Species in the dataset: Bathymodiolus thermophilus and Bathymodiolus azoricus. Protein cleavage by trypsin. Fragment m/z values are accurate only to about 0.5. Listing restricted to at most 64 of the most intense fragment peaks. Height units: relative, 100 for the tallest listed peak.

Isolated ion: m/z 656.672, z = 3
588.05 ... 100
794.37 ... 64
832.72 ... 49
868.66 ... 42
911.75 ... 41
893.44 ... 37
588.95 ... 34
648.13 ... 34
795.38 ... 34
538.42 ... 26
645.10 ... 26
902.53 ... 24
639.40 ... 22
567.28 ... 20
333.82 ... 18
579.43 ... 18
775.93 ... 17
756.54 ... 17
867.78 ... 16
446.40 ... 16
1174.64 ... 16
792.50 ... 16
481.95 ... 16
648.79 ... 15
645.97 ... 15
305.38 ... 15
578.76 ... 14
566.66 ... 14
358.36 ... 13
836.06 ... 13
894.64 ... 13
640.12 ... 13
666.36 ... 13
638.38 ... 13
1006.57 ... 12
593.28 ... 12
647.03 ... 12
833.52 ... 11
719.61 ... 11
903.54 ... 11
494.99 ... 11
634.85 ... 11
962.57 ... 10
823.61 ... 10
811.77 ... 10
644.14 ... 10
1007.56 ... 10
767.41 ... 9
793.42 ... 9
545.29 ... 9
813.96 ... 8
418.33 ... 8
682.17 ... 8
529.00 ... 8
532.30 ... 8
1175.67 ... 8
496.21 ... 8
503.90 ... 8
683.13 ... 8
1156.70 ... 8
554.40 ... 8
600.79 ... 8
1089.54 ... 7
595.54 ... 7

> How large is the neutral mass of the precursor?
1966.994 Da [(m/z − 1.00728) × 3].

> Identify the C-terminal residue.
Lysine (K).

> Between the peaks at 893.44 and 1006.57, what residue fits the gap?
Observed 113.13, residue mass 113.08, matched to leucine or isoleucine (L/I).

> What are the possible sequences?
HWNEVQPALTNM[+15.9949]ILASK
Assignment confidence: 99%

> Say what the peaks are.
b5^2+	333.82
y4	418.33
b7^2+	446.40
b8^2+	481.95
y9^2+	503.90
b9^2+	538.42
b4	567.28
y11^2+	588.05
b5	666.36
b12^2+	719.61
b13^2+	775.93
y7	792.50
y7 iso1	793.42
b6	794.37
b6 iso1	795.38
b14^2+	832.72
y8	893.44
y8 iso1	894.64
b16-H2O^2+	902.53
b16^2+	911.75
b8	962.57
y9	1006.57
y9 iso1	1007.56
y11-H2O	1156.70
y11	1174.64
y11 iso1	1175.67

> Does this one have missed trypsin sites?
Count: 0.

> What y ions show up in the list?
y4, y7, y8, y9 and y11.

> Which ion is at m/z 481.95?
m/z 481.95 is b8^2+: the first 8 residues (HWNEVQPA), charge 2+.